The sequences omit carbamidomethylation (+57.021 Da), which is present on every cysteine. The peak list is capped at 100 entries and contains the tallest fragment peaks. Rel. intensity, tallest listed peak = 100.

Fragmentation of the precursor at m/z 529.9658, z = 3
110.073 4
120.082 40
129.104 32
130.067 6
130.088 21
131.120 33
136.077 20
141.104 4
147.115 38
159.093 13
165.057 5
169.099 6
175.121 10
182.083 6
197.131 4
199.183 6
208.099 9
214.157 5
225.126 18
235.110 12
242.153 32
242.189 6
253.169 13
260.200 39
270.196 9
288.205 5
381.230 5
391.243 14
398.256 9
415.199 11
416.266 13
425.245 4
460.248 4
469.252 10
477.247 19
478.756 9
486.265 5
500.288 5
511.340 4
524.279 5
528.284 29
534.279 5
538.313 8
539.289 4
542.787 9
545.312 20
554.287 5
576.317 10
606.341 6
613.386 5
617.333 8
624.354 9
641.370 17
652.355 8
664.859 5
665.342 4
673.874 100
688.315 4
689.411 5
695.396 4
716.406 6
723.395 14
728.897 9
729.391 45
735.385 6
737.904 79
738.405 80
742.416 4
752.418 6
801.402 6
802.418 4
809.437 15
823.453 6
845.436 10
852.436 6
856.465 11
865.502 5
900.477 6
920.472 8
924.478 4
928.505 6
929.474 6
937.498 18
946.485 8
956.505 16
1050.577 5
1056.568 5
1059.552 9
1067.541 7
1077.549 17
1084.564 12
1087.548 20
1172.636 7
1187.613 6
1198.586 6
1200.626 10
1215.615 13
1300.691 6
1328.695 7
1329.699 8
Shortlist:
1. IQLRPGAEANFMLK	0.99
Modified residues: none; Formula: C71H118N20O19S; Monoisotopic mass: 1586.8603 Da; Error: +9.6 ppm; Explained intensity: 52%; Backbone bonds with an ion: 11 of 13; From protein: Integrin beta-8 (ITGB8, P26012); Observed mass: 1586.876 Da
Annotation: y1 +K = 147.115; y2 +L = 260.200; y3 +M = 391.243; y4 +F = 538.313; y5 +N = 652.355; y6 +A = 723.395; y7 +E = 852.436; y10 +PGA = 1077.549; y11++ +R = 617.333; y12++ +L = 673.874; y13++ +Q = 737.904; b2 +IQ = 242.153; b4 +LR = 511.340; b8 = 865.502; b10 +AN = 1050.577; b12 +FM = 1328.695; y1-H2O = 129.104; y1-NH3 = 130.088; y2-H2O = 242.189; y13-H2O++ = 728.897; y13-NH3++ = 729.391; b2-NH3 = 225.126; a2 = 214.157; a12 = 1300.691; internal LR = 270.196; internal QLR = 398.256; imm F = 120.082; y13++ 13C = 738.405; b12 13C = 1329.699

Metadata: The biological source of the sample is Homo sapiens. Ions fragmented via HCD.